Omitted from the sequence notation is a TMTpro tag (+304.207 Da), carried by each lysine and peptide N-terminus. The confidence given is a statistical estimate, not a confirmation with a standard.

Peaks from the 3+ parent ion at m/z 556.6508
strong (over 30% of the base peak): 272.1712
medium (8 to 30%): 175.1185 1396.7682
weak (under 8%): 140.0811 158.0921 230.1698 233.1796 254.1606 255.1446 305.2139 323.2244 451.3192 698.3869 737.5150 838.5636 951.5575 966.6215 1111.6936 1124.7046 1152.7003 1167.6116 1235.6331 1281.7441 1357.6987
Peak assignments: 175.1185 -> y1+; 272.1712 -> y2+; 737.5150 -> b1+; 838.5636 -> b2+; 966.6215 -> b3+; 1152.7003 -> b4+; 1281.7441 -> b5+; 1396.7682 -> b6+; 158.0921 -> y1-NH3+; 254.1606 -> y2-H2O+; 255.1446 -> y2-NH3+; 1124.7046 -> a4+; 305.2139 -> whole tag
Interpretation: KTQWEDPR
Match probability: 99%
Mods: only the fixed ones | Calculated mass: 1666.9288 Da | Mass error: +1.1 ppm | Matched intensity: 88% | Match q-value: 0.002 | Protein match: E3 ubiquitin-protein ligase NEDD4 (Nedd4, P46935) | Taxon: Mus musculus | Order taken from the database: none

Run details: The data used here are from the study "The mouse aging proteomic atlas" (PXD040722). The sample comes from Mus musculus. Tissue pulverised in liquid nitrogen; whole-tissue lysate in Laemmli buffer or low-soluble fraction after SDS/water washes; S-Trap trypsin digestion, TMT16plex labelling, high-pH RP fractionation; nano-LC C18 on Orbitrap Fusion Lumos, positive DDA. Sample details: strain: C57BL/6J; genotype: wild type; mixed in run: ages 6, 15, 24 and 30 months. Protease: trypsin. Note that the instrument was Orbitrap Fusion Lumos.